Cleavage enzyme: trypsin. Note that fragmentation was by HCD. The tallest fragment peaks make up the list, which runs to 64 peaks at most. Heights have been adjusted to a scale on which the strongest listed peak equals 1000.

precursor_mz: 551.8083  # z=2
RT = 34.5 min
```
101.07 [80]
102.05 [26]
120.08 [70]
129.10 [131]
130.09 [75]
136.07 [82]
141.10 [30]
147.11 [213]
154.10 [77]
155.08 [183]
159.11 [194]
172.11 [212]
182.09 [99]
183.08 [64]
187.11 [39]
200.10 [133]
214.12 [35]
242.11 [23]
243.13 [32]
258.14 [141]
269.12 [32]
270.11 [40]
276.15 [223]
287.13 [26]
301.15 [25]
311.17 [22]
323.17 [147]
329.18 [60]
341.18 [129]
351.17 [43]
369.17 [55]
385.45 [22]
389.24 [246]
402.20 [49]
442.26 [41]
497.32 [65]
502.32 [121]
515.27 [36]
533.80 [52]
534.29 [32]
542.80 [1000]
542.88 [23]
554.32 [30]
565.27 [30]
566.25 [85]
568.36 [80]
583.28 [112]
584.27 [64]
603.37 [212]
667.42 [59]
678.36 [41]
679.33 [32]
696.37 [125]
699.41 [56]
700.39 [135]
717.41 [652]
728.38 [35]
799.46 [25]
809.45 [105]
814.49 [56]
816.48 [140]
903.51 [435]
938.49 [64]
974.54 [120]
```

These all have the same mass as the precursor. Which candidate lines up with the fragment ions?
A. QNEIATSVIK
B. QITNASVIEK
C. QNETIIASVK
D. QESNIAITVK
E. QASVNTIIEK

E

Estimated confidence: 0.99
What each peak is: 147.11 y1+, 276.15 y2+, 389.24 y3+, 502.32 y4+, 603.37 y5+, 717.41 y6+, 816.48 y7+, 903.51 y8+, 974.54 y9+, 200.10 b2+, 287.13 b3+, 129.10 y1-H2O+, 130.09 y1-NH3+, 258.14 y2-H2O+, 700.39 y6-NH3+, 182.09 b2-H2O+, 183.08 b2-NH3+, 269.12 b3-H2O+, 270.11 b3-NH3+, 369.17 b4-NH3+, 583.28 b6-H2O+, 584.27 b6-NH3+, 696.37 b7-H2O+, 809.45 b8-H2O+, 938.49 b9-H2O+, 101.07 a1+, 172.11 a2+, 542.80 p-H2O++, 159.11 int SV-CO, 187.11 int SV, 214.12 int VN, 243.13 int IE, 301.15 int SVN, 311.17 int NTI-H2O, 329.18 int NTI, 442.26 int NTII, 102.05 Imm-E